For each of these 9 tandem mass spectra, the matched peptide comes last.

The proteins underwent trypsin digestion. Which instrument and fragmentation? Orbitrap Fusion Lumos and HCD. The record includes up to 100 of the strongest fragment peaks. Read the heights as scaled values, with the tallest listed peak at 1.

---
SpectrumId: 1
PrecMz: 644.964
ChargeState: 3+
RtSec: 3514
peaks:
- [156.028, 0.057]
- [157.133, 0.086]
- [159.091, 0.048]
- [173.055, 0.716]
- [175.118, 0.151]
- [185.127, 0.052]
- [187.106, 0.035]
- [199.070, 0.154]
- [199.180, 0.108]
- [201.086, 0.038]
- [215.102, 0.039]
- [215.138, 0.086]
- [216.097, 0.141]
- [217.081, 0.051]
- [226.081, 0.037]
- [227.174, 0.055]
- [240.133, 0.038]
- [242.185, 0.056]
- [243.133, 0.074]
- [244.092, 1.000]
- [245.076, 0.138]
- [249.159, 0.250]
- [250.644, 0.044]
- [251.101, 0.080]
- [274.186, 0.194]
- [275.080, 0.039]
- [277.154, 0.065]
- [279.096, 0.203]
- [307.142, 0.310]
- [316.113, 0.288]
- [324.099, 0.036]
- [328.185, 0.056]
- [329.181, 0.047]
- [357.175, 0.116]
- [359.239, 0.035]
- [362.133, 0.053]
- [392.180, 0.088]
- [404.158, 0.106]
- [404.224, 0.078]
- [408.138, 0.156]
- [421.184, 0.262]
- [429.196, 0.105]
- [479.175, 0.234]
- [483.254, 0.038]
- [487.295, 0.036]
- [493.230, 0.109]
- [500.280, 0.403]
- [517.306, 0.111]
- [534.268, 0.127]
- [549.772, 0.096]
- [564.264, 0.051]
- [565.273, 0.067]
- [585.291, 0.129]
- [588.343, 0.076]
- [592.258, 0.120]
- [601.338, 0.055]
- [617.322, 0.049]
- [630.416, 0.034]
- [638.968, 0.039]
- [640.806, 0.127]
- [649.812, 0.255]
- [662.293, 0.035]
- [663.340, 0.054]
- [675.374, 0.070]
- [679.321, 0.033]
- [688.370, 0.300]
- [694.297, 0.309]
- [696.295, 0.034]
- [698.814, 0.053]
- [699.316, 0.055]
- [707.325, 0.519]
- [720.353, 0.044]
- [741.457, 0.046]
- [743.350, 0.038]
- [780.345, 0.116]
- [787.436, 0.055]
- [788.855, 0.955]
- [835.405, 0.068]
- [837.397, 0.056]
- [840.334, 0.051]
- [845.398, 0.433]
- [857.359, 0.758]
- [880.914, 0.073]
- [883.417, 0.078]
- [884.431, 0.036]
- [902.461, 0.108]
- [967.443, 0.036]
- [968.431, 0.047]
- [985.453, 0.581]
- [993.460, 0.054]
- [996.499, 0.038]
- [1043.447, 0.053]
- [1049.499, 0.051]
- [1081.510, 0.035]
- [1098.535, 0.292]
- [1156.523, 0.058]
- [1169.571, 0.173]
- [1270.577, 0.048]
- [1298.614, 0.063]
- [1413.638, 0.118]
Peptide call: DGALYDEALKYC[Carbamidomethyl]INC[Carbamidomethyl]K
ID confidence: secure, 99%
Also possible: nothing close
Measured neutral mass: 1931.870 Da
Labelled peaks:
y2 +C[Carbamidomethyl]K	307.14
y3 +N	421.18
y4 +I	534.27
y5 +C[Carbamidomethyl]	694.30
y6 +Y	857.36
y7 +K	985.45
y7^2	493.23
y8 +L	1098.54
y8^2	549.77
y9 +A	1169.57
y9^2	585.29
y10 +E	1298.61
y10^2	649.81
y11 +D	1413.64
y11^2	707.33
y12^2 +Y	788.86
y13^2 +L	845.40
y14^2 +A	880.91
b2 +DG	173.06
b3 +A	244.09
b4 +L	357.18
y3-17	404.16
y6-17	840.33
y7-17	968.43
y8-17	1081.51
y10-18^2	640.81
y11-17^2	698.81
y12-17^2	780.35
b3-18	226.08
a3	216.10
a4	329.18
internal AL-28	157.13
internal AL	185.13
internal EA	201.09
internal DE-28	217.08
internal LK	242.19
internal DE	245.08
internal LY-28	249.16
internal YD-28	251.10
internal NC[Carbamidomethyl]	275.08
internal LY	277.15
internal YD	279.10
internal DEA	316.11
internal YC[Carbamidomethyl]	324.10
internal LYD	392.18
internal YDE	408.14
internal DEAL	429.20
internal YDEA	479.18
internal LKYC[Carbamidomethyl]	565.27
y11-17^2 M+1	699.32

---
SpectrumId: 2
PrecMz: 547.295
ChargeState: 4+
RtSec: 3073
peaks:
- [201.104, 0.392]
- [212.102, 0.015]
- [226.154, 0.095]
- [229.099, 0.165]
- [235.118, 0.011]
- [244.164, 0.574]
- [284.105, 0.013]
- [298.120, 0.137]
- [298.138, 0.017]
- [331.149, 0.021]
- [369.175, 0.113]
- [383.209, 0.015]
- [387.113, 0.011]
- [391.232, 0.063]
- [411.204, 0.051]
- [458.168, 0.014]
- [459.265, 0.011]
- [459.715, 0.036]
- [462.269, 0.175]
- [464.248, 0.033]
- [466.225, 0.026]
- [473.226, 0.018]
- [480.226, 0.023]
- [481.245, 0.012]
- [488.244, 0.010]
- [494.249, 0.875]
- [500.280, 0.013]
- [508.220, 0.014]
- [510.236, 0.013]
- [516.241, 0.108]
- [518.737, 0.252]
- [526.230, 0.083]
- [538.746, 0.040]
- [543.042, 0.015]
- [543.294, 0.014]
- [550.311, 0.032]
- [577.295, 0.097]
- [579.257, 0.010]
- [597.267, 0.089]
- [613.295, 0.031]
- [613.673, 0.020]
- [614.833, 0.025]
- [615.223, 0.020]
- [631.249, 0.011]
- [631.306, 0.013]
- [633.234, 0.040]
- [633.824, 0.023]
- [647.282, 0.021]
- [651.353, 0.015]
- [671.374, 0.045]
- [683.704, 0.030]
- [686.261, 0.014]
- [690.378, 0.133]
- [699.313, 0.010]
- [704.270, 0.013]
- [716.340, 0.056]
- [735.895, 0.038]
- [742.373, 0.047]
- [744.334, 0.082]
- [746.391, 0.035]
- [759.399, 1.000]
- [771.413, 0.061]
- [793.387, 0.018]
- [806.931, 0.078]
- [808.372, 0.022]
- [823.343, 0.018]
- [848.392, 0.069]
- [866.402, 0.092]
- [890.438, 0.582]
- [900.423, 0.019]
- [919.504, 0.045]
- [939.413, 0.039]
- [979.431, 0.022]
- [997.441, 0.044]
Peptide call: HPNPKAAELELRLEEGLNR
ID confidence: probable, 90%
Also possible: nothing close
Measured neutral mass: 2185.151 Da
Labelled peaks:
y4	459.27
y9^2	550.31
y10^2 +E	614.83
y11^2 +L	671.37
y12^2 +E	735.90
y13^2 +A	771.41
y14^2 +A	806.93
y16^2 +PK	919.50
y17^3 +N	651.35
y18^3 +P	683.70
b2 +HP	235.12
b3-18	331.15
precursor-17^4	543.04
precursor-17^4 M+1	543.29

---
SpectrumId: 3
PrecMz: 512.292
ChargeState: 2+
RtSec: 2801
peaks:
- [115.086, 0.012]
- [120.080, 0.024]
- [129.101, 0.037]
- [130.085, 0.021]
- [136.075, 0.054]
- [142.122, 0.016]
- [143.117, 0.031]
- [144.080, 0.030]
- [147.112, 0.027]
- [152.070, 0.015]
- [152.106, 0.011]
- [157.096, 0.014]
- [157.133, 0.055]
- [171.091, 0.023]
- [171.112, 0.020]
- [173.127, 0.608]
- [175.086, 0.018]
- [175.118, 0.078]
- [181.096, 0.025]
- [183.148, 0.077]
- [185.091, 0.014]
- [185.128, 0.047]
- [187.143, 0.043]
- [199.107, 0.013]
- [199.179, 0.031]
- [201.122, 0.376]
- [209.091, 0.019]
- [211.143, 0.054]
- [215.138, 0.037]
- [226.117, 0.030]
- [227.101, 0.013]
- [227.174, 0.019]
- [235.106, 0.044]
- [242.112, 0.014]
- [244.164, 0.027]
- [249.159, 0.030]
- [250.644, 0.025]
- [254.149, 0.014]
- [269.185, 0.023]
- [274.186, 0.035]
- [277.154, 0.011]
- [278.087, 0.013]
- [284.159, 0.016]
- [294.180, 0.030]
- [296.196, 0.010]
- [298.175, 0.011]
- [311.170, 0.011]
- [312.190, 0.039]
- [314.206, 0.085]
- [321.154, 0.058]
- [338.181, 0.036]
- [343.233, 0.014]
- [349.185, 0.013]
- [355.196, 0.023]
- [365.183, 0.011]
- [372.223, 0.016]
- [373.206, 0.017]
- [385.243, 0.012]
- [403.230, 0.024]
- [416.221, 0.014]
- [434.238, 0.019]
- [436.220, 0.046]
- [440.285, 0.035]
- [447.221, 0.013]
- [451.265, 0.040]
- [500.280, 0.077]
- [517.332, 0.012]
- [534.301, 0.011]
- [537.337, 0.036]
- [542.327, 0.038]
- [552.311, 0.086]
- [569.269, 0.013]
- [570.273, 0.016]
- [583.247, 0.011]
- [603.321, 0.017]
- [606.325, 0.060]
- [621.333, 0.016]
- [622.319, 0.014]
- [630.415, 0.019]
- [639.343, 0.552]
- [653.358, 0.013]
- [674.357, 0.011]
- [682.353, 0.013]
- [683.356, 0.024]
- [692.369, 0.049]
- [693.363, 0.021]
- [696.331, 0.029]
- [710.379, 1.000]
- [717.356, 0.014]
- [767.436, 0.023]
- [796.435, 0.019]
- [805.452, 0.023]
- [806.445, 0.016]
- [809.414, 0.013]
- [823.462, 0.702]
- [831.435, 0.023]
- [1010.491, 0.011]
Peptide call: SLIASTLYR
ID confidence: secure, 99%
Also possible: nothing close
Measured neutral mass: 1022.569 Da
Labelled peaks:
y1 +R	175.12
y2 +Y	338.18
y3 +L	451.27
y4 +T	552.31
y5 +S	639.34
y6 +A	710.38
y7 +I	823.46
b2 +SL	201.12
b3 +I	314.21
b4 +A	385.24
y2-17	321.15
y3-17	434.24
y4-18	534.30
y5-18	621.33
y5-17	622.32
y5-18^2	311.17
y6-18	692.37
y7-18	805.45
y7-18^2	403.23
b3-18	296.20
a2	173.13
internal IA-28	157.13
internal IA	185.13
internal TL-28	187.14
internal LI-28	199.18
internal TL	215.14
internal LI	227.17
internal LY-28	249.16
internal LY	277.15
internal IAST	373.21
imm. Y	136.08

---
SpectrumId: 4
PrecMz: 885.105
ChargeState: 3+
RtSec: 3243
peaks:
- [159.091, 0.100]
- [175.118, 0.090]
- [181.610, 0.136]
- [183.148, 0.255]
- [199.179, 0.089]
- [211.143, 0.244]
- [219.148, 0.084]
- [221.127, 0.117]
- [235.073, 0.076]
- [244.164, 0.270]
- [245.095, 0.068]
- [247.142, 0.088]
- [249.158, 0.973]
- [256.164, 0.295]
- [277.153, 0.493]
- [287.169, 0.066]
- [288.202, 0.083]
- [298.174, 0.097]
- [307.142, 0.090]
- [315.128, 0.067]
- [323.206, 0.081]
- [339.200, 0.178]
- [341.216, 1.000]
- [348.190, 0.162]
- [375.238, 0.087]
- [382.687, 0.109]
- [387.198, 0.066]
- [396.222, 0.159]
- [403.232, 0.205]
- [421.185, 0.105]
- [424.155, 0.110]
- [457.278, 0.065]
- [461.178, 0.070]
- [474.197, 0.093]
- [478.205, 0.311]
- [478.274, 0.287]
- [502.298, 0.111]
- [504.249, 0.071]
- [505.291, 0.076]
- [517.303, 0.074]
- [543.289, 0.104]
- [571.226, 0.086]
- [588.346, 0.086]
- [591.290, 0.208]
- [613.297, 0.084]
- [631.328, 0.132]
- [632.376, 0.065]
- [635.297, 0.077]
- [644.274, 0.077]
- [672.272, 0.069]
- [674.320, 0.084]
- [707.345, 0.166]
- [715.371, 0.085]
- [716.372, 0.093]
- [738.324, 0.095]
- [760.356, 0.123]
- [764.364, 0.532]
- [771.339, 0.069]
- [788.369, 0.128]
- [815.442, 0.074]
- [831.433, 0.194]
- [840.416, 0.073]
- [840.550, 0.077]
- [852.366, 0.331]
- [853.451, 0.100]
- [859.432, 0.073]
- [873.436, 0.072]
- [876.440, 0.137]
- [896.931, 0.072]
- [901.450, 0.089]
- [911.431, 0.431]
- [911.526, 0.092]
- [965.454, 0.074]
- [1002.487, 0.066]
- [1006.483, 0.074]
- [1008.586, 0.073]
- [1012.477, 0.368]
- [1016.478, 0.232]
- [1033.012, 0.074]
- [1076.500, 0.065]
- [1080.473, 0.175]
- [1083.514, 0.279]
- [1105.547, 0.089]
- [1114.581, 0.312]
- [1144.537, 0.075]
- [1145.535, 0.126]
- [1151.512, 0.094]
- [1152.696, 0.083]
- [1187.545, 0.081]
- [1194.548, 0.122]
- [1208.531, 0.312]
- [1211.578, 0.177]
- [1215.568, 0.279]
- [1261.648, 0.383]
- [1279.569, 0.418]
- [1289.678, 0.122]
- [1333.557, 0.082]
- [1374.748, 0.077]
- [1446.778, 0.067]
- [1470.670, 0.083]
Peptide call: GVVFVSAKPDNFIAGADINM[Oxidation]IGNC[Carbamidomethyl]K
ID confidence: secure, 99%
Also possible: nothing close
Measured neutral mass: 2652.293 Da
Labelled peaks:
y2 +C[Carbamidomethyl]K	307.14
y3 +N	421.19
y4 +G	478.21
y5 +I	591.29
y6 +M[Oxidation]	738.32
y7 +N	852.37
y8 +I	965.45
y9 +D	1080.47
y10 +A	1151.51
y11 +G	1208.53
y12 +A	1279.57
y20^2	1076.50
b3 +GVV	256.16
b4 +F	403.23
b5 +V	502.30
b11	1114.58
b12 +F	1261.65
b12^2	631.33
b13 +I	1374.75
y4-17	461.18
y7-64	788.37
y8-64	901.45
y9-64	1016.48
y11-64	1144.54
y12-64	1215.57
a4	375.24
internal SAK	287.17
internal AGAD	315.13
internal PDNF	474.20

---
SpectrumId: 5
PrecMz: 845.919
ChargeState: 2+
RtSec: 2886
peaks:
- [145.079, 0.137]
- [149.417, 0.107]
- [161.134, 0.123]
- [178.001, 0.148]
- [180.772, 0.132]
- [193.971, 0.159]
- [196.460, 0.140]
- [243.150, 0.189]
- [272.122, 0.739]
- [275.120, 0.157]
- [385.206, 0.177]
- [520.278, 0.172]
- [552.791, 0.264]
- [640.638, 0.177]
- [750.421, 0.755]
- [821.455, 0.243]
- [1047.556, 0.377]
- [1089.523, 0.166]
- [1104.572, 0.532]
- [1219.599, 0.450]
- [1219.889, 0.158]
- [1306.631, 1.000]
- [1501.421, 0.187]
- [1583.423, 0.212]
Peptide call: GDVISDGPEAPHDILR
ID confidence: probable, 90%
Also possible: nothing close
Measured neutral mass: 1689.823 Da
Labelled peaks:
y6	750.42
y7 +A	821.46
y9 +PE	1047.56
y10 +G	1104.57
y10^2	552.79
y11 +D	1219.60
y12 +S	1306.63
b3 +GDV	272.12
b4 +I	385.21

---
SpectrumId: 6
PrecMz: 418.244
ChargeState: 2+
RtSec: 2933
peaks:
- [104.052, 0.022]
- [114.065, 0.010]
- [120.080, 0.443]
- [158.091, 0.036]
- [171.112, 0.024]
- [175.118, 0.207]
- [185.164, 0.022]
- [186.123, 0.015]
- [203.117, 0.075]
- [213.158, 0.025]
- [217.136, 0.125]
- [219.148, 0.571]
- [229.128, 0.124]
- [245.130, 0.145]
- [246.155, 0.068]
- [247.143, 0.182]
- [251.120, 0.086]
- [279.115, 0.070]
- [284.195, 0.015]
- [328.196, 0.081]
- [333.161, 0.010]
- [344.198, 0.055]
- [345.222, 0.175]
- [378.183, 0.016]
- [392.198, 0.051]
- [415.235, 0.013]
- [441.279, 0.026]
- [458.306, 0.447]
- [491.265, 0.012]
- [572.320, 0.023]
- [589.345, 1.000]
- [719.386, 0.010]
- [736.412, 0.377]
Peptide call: VFMLVAR
ID confidence: secure, 99%
Also possible: nothing close
Measured neutral mass: 834.473 Da
Labelled peaks:
y1 +R	175.12
y2 +A	246.16
y3 +V	345.22
y4 +L	458.31
y5 +M	589.35
y6 +F	736.41
b2 +VF	247.14
b3 +M	378.18
b4 +L	491.27
y1-17	158.09
y2-17	229.13
y3-17	328.20
y4-17	441.28
y6-17	719.39
b5-18	572.32
a2	219.15
internal VA	171.11
internal LV-28	185.16
internal LV	213.16
internal ML-28	217.14
internal ML	245.13
internal FM-28	251.12
internal FM	279.12
internal LVA	284.20
internal MLV	344.20
internal FML	392.20
internal MLVA	415.24
imm. M	104.05
imm. F	120.08

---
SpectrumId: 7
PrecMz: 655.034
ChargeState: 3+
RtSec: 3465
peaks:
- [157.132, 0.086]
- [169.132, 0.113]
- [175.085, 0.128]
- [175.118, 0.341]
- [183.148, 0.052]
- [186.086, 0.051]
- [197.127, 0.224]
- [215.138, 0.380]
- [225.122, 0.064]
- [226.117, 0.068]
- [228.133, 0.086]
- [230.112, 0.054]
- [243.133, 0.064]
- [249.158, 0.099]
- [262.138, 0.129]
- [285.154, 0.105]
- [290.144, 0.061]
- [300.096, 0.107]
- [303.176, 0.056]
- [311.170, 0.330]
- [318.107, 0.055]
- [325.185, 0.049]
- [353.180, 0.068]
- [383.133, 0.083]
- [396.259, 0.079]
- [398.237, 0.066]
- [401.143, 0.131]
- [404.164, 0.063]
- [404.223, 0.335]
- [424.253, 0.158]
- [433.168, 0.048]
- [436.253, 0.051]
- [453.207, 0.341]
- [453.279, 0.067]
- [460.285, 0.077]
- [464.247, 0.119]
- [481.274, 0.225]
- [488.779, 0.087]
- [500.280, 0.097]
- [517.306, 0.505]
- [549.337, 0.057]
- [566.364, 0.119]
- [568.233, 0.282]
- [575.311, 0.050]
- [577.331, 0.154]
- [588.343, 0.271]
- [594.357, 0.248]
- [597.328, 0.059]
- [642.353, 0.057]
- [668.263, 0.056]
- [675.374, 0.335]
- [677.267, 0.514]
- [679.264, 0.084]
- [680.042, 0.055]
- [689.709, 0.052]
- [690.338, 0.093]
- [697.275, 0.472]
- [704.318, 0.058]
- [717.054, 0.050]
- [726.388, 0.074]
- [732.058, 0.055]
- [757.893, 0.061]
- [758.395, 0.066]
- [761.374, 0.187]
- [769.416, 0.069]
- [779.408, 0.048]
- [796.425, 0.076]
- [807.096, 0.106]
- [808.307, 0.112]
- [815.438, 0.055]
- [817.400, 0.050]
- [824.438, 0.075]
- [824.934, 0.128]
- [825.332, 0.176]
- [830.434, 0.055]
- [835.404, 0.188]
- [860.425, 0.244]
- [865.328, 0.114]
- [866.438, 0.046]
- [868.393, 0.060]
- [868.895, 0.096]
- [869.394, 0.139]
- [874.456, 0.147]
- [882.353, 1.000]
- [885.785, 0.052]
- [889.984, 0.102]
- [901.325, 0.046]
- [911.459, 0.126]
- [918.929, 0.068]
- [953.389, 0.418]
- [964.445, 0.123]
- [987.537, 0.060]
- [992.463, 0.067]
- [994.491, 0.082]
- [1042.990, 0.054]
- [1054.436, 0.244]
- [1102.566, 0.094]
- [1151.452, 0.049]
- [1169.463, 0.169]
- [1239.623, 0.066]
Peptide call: ALIQGLKHDLLADDTALR
ID confidence: probable, 90%
Also possible: nothing close
Measured neutral mass: 1962.080 Da
Labelled peaks:
y1 +R	175.12
y4 +TAL	460.29
y5 +D	575.31
y6 +D	690.34
y7 +A	761.37
y8 +L	874.46
y9 +L	987.54
y10 +D	1102.57
y11 +H	1239.62
y14^2 +GLK	769.42
y16^2 +IQ	889.98
b9^2	488.78
y15-18^2	824.44
y15-17^2	824.93
a2	157.13

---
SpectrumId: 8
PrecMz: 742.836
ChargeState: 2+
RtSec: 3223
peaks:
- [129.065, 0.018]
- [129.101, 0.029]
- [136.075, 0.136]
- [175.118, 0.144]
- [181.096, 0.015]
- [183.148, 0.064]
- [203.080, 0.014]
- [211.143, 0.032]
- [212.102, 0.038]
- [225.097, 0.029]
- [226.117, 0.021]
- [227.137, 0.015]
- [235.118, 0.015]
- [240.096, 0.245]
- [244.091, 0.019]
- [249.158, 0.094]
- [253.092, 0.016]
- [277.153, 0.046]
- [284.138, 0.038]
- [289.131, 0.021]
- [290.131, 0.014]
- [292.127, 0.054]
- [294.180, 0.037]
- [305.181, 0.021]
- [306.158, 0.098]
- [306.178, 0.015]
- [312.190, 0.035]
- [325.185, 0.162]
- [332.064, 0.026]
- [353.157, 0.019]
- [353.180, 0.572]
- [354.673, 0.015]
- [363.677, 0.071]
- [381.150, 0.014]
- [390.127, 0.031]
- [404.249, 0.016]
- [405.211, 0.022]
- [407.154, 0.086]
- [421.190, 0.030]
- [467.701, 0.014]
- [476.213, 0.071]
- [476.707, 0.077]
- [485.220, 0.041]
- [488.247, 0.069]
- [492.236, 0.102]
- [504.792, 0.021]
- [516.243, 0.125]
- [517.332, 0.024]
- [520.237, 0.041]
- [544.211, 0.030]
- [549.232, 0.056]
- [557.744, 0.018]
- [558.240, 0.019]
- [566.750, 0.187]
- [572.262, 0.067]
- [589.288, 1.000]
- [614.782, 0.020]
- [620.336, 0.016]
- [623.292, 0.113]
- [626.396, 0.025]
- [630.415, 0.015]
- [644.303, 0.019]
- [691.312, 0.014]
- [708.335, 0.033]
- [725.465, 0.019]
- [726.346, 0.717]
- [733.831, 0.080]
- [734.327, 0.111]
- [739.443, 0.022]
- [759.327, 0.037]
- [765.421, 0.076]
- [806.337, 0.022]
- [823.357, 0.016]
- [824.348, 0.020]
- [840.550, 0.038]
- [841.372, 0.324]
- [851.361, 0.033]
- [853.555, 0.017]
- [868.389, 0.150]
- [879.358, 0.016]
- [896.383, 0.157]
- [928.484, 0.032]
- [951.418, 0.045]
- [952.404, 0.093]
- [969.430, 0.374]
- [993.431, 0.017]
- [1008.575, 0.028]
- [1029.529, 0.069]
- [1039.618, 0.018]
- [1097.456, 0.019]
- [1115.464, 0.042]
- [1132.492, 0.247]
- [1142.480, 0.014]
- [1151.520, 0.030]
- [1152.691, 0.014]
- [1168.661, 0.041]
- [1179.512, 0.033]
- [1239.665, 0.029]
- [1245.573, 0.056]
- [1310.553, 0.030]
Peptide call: [Gln->pyro-Glu]-QQLYQDHPWMR
ID confidence: secure, 99%
Also possible: nothing close
Measured neutral mass: 1483.657 Da
Labelled peaks:
y1 +R	175.12
y2 +M	306.16
y3 +W	492.24
y4 +P	589.29
y5 +H	726.35
y5^2	363.68
y6 +D	841.37
y6^2	421.19
y7 +Q	969.43
y7^2	485.22
y8 +Y	1132.49
y8^2	566.75
y9 +L	1245.57
y9^2	623.29
b2 +[Gln->pyro-Glu]-QQ	240.10
b3 +L	353.18
b4 +Y	516.24
b5 +Q	644.30
b6 +D	759.33
b7 +H	896.38
b8 +P	993.43
b9 +W	1179.51
b10 +M	1310.55
y2-17	289.13
y4-17	572.26
y6-18	823.36
y6-17	824.35
y7-18	951.42
y7-17	952.40
y7-18^2	476.21
y7-17^2	476.71
y8-17	1115.46
y8-18^2	557.74
y8-17^2	558.24
y9-17^2	614.78
b7-17	879.36
a2	212.10
a3	325.19
a4	488.25
a7	868.39
a9	1151.52
precursor-18^2	733.83
precursor-17^2	734.33
internal DH-28	225.10
internal HP	235.12
internal QD	244.09
internal LY-28	249.16
internal DH	253.09
internal LY	277.15
internal PW	284.14
internal YQ	292.13
internal QDH	381.15
internal QLY	405.21
internal YQD	407.15
internal LYQD	520.24
internal YQDH	544.21
imm. Y	136.08

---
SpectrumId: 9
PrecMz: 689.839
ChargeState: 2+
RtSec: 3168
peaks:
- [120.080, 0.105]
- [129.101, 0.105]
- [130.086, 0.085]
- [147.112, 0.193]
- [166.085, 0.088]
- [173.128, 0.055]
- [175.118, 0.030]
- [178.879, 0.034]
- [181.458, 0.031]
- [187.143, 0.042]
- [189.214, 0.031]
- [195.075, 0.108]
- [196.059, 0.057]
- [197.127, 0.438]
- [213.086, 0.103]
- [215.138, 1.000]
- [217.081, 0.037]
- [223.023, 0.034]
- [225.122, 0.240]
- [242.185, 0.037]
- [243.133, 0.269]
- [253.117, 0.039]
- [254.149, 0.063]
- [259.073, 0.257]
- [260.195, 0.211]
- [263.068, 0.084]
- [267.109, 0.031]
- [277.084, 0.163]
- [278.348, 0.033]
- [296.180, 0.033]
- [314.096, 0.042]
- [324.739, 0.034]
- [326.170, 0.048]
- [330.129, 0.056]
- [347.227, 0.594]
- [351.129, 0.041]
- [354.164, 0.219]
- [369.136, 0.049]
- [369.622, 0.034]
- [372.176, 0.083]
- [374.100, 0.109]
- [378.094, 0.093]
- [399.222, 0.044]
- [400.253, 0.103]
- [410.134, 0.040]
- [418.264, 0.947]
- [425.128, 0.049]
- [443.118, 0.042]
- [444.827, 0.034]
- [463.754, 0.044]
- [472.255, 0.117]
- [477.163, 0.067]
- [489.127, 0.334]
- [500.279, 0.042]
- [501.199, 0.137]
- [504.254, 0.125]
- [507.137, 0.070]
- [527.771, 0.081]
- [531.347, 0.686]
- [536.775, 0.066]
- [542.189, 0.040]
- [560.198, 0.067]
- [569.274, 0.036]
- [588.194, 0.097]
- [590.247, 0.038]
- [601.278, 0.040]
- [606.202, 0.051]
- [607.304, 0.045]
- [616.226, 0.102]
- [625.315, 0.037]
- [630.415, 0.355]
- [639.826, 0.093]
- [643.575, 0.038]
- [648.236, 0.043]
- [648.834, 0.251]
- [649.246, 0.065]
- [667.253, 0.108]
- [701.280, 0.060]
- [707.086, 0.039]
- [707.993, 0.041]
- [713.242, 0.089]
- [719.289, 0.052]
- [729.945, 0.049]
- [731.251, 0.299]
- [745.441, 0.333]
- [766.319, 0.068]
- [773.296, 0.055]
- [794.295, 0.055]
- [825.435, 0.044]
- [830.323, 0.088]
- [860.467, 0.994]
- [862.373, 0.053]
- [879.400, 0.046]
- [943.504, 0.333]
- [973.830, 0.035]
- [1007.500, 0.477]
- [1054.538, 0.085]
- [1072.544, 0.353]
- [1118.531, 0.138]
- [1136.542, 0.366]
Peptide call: ELEM[Oxidation]DDVIASLK
ID confidence: secure, 99%
Also possible: nothing close
Measured neutral mass: 1377.663 Da
Labelled peaks:
y1 +K	147.11
y2 +L	260.20
y3 +S	347.23
y4 +A	418.26
y5 +I	531.35
y6 +V	630.42
y7 +D	745.44
y8 +D	860.47
y9 +M[Oxidation]	1007.50
y9^2	504.25
y10 +E	1136.54
y11^2 +L	625.32
b2 +EL	243.13
b3 +E	372.18
y1-18	129.10
y1-17	130.09
y2-18	242.19
y4-18	400.25
y9-64	943.50
y9-64^2	472.26
y10-64	1072.54
y10-18	1118.53
b2-18	225.12
b3-18	354.16
b4-18	501.20
b5-18	616.23
b6-18	731.25
b7-18	830.32
a2	215.14
internal EM[Oxidation]-18	259.07
internal M[Oxidation]D	263.07
internal EM[Oxidation]	277.08
internal DDV	330.13
internal M[Oxidation]DD	378.09
internal DVIA	399.22
internal M[Oxidation]DDV	477.16
internal EM[Oxidation]DD	507.14